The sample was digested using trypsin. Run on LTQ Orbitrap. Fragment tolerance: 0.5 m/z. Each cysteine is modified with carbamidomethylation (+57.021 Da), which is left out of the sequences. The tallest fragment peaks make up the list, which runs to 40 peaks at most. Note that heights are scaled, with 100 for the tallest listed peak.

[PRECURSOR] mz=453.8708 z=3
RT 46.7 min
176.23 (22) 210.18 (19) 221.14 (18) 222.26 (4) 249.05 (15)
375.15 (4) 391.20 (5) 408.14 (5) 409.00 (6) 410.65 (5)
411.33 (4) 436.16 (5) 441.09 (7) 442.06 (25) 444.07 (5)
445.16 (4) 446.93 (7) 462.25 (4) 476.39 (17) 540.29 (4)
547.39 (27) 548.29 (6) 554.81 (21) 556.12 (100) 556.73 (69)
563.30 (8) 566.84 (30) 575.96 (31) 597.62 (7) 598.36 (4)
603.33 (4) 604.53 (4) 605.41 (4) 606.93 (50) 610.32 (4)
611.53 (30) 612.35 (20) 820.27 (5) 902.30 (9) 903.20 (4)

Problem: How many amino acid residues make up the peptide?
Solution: It contains 11 residues.

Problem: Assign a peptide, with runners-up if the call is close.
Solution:
#1 FTCMAWTHDGK(+6.02): high

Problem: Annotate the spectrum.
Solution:
- 210.18: y2
- 462.25: y4
- 563.30: y5
- 375.15: y6 2+
- 820.27: y7
- 410.65: y7 2+
- 476.39: y8 2+
- 556.12: y9 2+
- 606.93: y10 2+
- 249.05: b2
- 409.00: b3
- 540.29: b4
- 575.96: b9 2+
- 604.53: b10 2+
- 547.39: y9-H2O 2+
- 391.20: b3-H2O
- 566.84: b9-H2O 2+
- 221.14: a2